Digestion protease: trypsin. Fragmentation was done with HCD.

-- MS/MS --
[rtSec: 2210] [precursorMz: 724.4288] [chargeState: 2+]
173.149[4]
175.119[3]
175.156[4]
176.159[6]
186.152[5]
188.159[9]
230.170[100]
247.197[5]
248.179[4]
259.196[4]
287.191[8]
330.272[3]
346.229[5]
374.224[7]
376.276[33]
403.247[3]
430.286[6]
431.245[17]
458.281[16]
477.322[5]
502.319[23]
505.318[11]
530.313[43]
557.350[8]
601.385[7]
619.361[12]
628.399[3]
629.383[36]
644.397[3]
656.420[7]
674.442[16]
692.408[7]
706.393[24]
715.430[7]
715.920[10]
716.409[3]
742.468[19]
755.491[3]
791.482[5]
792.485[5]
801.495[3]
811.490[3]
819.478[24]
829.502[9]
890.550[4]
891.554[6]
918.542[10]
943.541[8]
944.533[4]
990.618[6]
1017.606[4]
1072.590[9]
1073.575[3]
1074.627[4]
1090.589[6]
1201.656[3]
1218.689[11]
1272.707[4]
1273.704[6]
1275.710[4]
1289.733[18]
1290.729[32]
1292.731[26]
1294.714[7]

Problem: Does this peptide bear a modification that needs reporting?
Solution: Yes, record a TMT 6/10/11-plex tag on the N-terminus and a TMT 6/10/11-plex tag on K10.

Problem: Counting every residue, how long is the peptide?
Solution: It contains 10 residues.

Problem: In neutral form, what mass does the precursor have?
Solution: 1446.843 Da, calculated as (m/z − 1.00728) × 2.

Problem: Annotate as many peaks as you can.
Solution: y1 +K[TMT6plex] 376.28, y2 +E 505.32, y3 +N 619.36, y4 +S 706.39, y5 +L 819.48, y6 +V 918.54, y7 +V 1017.61, y8 +G 1074.63, b1 +[TMT6plex]-G 287.19, b2 +S 374.22, b3 +G 431.25, b4 +V 530.31, b5 +V 629.38, b6 +L 742.47, b7 +S 829.50, b8 +N 943.54, b9 +E 1072.59, b7-18 811.49, a1 259.20, a2 346.23, a3 403.25, a4 502.32, a5 601.39, prec-18^2 715.43, prec-17^2 715.92, cleaved tag 230.17

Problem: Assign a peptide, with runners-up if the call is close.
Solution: [TMT6plex]-GSGVVLSNEK[TMT6plex] (0.99)

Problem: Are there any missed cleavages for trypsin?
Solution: Missed cleavages: none.

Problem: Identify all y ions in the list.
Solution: y1, y2, y3, y4, y5, y6, y7 and y8.

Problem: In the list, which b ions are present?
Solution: b1, b2, b3, b4, b5, b6, b7, b8 and b9.